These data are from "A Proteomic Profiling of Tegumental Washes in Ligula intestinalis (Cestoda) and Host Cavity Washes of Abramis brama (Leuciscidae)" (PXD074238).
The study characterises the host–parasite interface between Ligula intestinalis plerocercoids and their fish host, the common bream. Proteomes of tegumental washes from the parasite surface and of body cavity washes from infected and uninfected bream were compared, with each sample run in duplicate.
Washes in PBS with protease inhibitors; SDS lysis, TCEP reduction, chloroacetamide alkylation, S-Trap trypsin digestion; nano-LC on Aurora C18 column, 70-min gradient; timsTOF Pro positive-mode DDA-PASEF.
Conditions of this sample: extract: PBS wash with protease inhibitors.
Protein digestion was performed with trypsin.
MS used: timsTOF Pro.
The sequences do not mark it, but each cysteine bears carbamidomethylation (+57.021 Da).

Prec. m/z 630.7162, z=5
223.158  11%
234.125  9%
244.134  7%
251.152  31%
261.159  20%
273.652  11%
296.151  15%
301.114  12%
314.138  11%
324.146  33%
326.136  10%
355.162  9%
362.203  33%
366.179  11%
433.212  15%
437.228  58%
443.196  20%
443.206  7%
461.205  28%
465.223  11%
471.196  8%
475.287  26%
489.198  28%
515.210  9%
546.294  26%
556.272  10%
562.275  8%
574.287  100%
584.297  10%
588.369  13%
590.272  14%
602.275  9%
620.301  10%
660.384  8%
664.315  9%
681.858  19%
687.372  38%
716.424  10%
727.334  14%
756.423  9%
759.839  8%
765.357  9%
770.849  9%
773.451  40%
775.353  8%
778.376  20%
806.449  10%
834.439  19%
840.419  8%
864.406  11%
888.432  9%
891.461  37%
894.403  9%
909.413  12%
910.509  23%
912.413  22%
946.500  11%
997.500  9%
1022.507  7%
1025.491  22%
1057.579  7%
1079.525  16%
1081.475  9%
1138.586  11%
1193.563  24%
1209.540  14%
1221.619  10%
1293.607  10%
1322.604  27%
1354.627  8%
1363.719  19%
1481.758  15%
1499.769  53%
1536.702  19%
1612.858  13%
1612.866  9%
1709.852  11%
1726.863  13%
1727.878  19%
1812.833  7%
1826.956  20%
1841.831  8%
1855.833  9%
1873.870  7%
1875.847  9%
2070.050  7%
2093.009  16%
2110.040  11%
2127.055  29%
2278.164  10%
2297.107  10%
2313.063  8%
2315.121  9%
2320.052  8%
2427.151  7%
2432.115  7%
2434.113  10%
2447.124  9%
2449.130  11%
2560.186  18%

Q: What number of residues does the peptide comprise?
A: A total of 27 residues.

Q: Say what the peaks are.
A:
223.158  a2
251.152  b2
301.114  GNE internal
366.179  DIH internal
437.228  b3
443.206  HSAF internal
461.205  HWH internal
546.294  a4
556.272  b4-H2O
574.287  b4
584.297  WHLF internal
687.372  b5
756.423  y7-H2O
759.839  b13-H2O(2+)
806.449  a6
834.439  b6
891.461  b7
1022.507  b8
1079.525  b9
1193.563  b10
1322.604  b11
1536.702  b13
1873.870  b16
2110.040  y19-H2O

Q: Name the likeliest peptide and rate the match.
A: IHWHLFGMGNEVDIHSAFFHGQILTDK
Confidence: secure

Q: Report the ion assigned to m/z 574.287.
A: The m/z 574.287 peak is b4, meaning the first 4 residues (IHWH), charge 1+.

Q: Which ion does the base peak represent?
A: m/z 574.287: b4, the first 4 residues (IHWH), charge 1+.

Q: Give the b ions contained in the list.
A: b2, b3, b4, b5, b6, b7, b8, b9, b10, b11, b13 and b16.